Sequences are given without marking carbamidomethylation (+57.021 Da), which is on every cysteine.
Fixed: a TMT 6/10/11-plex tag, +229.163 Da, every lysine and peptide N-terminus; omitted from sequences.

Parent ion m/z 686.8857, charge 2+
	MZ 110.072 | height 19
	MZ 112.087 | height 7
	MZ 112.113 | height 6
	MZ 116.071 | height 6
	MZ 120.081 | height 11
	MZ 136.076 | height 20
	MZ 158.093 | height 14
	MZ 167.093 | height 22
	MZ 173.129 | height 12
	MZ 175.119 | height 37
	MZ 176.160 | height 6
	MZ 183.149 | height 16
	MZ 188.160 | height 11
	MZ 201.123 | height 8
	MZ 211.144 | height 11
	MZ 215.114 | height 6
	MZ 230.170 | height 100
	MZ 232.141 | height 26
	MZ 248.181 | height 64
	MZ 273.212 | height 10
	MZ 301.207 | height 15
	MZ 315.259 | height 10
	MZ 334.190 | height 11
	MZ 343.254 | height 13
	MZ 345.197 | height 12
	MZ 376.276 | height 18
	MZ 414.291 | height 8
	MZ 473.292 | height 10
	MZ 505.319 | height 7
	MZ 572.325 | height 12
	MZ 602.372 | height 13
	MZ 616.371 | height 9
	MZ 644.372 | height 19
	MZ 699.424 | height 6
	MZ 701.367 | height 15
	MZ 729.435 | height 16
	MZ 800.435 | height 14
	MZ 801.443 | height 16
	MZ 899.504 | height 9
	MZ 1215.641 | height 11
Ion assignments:
  112.087 R-NH3 immonium
  158.093 y1-NH3
  175.119 y1
  215.114 y2-NH3
  230.170 whole tag
  232.141 y2
  315.259 a1
  343.254 b1
  572.325 b3
  701.367 b4
  800.435 b5
  801.443 y7
  899.504 b6
Plausible peptides:
1. LNDEVVLEGR, 99%
Modifications: only the fixed ones
Elemental formula: C56[13C]4H102N15[15N]O20
Calculated monoisotopic mass: 1371.7561 Da
Matched intensity: 42%
Backbone bonds with an ion: 7 of 9
From protein: Single-stranded DNA-binding protein (Synpcc7942_0079, Q31S58)
Location: 63-72
Species: Synechococcus elongatus
Measured neutral mass: 1371.757 Da
Stretches of unproven order: N2-D3, L7-E8

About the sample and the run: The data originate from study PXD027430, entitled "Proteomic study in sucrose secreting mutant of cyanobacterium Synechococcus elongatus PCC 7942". The specimen is from Synechococcus elongatus PCC 7942 = FACHB-805. Experimental condition: strain: PCC 7942. Peptides were produced with trypsin as the protease. Spectra from Q Exactive HF.